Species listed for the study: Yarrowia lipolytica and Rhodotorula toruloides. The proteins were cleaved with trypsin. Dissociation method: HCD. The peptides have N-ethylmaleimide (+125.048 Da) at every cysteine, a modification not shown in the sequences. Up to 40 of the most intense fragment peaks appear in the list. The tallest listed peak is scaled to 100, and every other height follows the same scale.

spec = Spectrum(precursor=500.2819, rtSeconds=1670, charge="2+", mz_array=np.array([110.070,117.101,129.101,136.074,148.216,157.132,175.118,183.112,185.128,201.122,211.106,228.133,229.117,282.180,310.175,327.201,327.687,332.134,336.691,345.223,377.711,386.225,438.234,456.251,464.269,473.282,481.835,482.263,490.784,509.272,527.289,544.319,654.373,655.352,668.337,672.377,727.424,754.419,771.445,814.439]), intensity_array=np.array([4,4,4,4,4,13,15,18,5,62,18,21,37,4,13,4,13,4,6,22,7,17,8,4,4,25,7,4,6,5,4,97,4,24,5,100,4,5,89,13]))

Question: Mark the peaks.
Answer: y1 +R = 175.118, y3 +GI = 345.223, y4 +Q = 473.282, y5 +A = 544.319, y6 +Q = 672.377, y6²⁺ = 336.691, y7 +V = 771.445, y7²⁺ = 386.225, b2 +EV = 229.117, b4 +VQ = 456.251, b5 +A = 527.289, y7-NH3 = 754.419, y7-NH3²⁺ = 377.711, b2-H2O = 211.106, b3-H2O = 310.175, b4-H2O = 438.234, b5-H2O = 509.272, a2 = 201.122, int VQ = 228.133, int VVQ = 327.201

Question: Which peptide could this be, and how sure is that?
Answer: EVVQAQGIR
Certainty: very high